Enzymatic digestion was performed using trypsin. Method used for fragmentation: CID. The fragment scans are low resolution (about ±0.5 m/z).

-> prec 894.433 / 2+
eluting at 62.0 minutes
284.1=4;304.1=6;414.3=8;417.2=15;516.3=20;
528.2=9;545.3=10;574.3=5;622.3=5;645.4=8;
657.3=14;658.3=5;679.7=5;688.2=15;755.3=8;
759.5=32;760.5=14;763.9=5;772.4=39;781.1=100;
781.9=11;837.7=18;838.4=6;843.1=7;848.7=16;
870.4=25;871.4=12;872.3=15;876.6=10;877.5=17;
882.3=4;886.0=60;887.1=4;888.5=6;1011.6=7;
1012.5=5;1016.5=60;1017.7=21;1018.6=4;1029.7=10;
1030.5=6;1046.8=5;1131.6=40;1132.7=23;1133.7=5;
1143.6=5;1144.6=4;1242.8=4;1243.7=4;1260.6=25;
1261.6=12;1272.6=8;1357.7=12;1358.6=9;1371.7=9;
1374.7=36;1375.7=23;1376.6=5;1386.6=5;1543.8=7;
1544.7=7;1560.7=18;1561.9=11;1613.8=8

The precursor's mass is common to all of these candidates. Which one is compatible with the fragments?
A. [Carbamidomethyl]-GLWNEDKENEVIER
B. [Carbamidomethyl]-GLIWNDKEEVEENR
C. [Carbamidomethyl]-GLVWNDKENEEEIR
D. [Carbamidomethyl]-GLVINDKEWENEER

A. The b and y ion matches total 23 for A, 7 for B, 10 for C and 5 for D.

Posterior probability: 0.90
Interpreted peaks: 304.1 [y2]; 417.2 [y3]; 516.3 [y4]; 645.4 [y5]; 759.5 [y6]; 888.5 [y7]; 1016.5 [y8]; 1131.6 [y9]; 1260.6 [y10]; 1374.7 [y11]; 688.2 [y11++]; 1560.7 [y12]; 781.1 [y12++]; 837.7 [y13++]; 414.3 [b3]; 528.2 [b4]; 657.3 [b5]; 772.4 [b6]; 1143.6 [b9]; 1272.6 [b10]; 1371.7 [b11]; 1613.8 [b13]; 870.4 [y7-H2O]; 1243.7 [y10-NH3]; 1357.7 [y11-NH3]; 1543.8 [y12-NH3]; 755.3 [b6-NH3]; 882.3 [b7-H2O]; 1011.6 [b8-H2O]; 658.3 [b5 isotope]; 760.5 [y6 isotope]; 1017.7 [y8 isotope]; 1132.7 [y9 isotope]; 1144.6 [b9 isotope]; 1261.6 [y10 isotope]; 1358.6 [y11-NH3 isotope]; 1375.7 [y11 isotope]; 1544.7 [y12-NH3 isotope]; 1561.9 [y12 isotope]